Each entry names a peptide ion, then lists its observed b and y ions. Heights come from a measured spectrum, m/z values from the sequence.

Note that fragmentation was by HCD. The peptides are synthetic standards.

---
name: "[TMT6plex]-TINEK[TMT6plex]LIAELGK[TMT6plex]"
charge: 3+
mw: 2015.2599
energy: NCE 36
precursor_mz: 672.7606
mz: [331.218, 376.276, 433.297, 444.302, 522.826, 546.381, 558.345, 579.368, 635.910, 665.447, 671.429, 675.424, 687.387, 729.968, 735.950, 746.461, 786.990, 792.492, 821.003, 843.532, 859.545, 972.629, 1044.645, 1157.729, 1270.813, 1341.851, 1470.893]
intensity: [300, 166, 588, 144, 577, 466, 89, 999, 877, 211, 355, 278, 133, 55, 500, 633, 155, 178, 55, 155, 222, 111, 22, 22, 22, 22, 22]
annotation: ["b1", "y1", "y2", "b2", "b5++", "y3", "b3", "b6++", "b7++", "y8++", "b8++", "y4", "b4", "y9++", "b9++", "y5", "y10++", "b10++", "b11++", "y11++", "y6", "y7", "b5", "b6", "b7", "b8", "b9"]

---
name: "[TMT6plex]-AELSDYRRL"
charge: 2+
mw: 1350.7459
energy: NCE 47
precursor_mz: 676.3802
mz: [132.102, 288.203, 301.207, 304.187, 430.250, 444.304, 532.782, 543.334, 607.367, 610.833, 630.366, 745.393, 908.456]
intensity: [20, 480, 609, 60, 999, 30, 50, 330, 180, 30, 180, 759, 90]
annotation: ["y1", "y2", "b1", "y4++", "b2", "y3", "b7++", "b3", "y4", "b8++", "b4", "b5", "b6"]

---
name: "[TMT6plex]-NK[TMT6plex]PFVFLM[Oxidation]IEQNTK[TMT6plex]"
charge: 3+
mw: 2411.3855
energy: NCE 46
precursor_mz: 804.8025
mz: [344.213, 351.239, 376.276, 399.766, 473.300, 477.323, 522.834, 591.366, 596.368, 652.910, 701.471, 719.425, 726.428, 798.524, 848.468, 945.592, 961.552, 1044.661, 1191.729]
intensity: [290, 310, 589, 80, 979, 320, 999, 270, 679, 200, 230, 140, 40, 40, 130, 110, 40, 140, 40]
annotation: ["b1", "b2++", "y1", "b3++", "b4++", "y2", "b5++", "y3", "b6++", "b7++", "b2", "y4", "b8++", "b3", "y5", "b4", "y6", "b5", "b6"]

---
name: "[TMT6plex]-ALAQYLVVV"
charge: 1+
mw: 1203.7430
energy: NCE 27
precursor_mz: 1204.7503
mz: [414.291, 485.328, 613.387, 776.450, 889.534, 988.603, 1087.671]
intensity: [100, 140, 280, 390, 689, 999, 609]
annotation: ["b2", "b3", "b4", "b5", "b6", "b7", "b8"]

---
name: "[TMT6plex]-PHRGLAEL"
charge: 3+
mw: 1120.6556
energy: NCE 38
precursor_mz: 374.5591
mz: [132.102, 232.645, 310.695, 339.206, 395.748, 431.266, 464.282, 495.788, 677.404, 790.489, 861.526]
intensity: [669, 60, 260, 599, 999, 480, 120, 120, 80, 70, 30]
annotation: ["y1", "b2++", "b3++", "b4++", "b5++", "b6++", "b2", "b7++", "b4", "b5", "b6"]